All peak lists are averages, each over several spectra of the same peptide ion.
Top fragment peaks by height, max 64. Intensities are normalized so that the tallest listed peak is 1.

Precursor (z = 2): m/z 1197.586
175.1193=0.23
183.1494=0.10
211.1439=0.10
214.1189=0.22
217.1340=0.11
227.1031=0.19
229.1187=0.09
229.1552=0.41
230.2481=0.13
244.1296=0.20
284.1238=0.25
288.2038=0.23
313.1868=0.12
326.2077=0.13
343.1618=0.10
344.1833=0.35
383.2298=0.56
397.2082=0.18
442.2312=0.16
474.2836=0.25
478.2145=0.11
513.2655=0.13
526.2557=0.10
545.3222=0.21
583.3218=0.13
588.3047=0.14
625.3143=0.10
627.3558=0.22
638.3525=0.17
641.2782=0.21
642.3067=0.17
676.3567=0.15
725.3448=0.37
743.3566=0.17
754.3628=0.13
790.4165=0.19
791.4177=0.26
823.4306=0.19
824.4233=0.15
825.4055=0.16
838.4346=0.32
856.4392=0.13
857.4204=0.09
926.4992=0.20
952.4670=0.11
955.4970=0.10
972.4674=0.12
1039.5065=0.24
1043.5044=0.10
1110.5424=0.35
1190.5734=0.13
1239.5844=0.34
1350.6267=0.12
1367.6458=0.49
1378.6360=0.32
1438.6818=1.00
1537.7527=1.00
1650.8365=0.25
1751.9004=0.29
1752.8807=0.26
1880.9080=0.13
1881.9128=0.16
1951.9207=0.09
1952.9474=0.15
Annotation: 175.1193 is y1 +R; 288.2038 is y2 +L; 474.2836 is y3 +W; 545.3222 is y4 +A; 676.3567 is y5 +M; 823.4306 is y6 +F; 952.4670 is y7 +E; 1039.5065 is y8 +S; 1110.5424 is y9 +A; 1239.5844 is y10 +E; 1752.8807 is y15; 1881.9128 is y16 +E; 1952.9474 is y17 +A; 214.1189 is b3 +AAA; 313.1868 is b4 +V; 442.2312 is b5 +E; 513.2655 is b6 +A; 642.3067 is b7 +E; 743.3566 is b8 +T; 856.4392 is b9 +I; 1350.6267 is y11-H2O; 725.3448 is b8-H2O; 838.4346 is b9-H2O; 344.1833 is int(ETI); 824.4233 is y6+i
Possible sequences: {"AAAVEAETIVAQ[Deamidated]EASEFMAWLR": "high"}
Modifications: deamidation on Q12 | Elemental formula: C106H164N26O35S | Calculated mass: 2393.1573 Da | Residues the ladder does not order: V10-Q12

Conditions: Sampled organism(s): Escherichia coli. The data were collected using HCD fragmentation.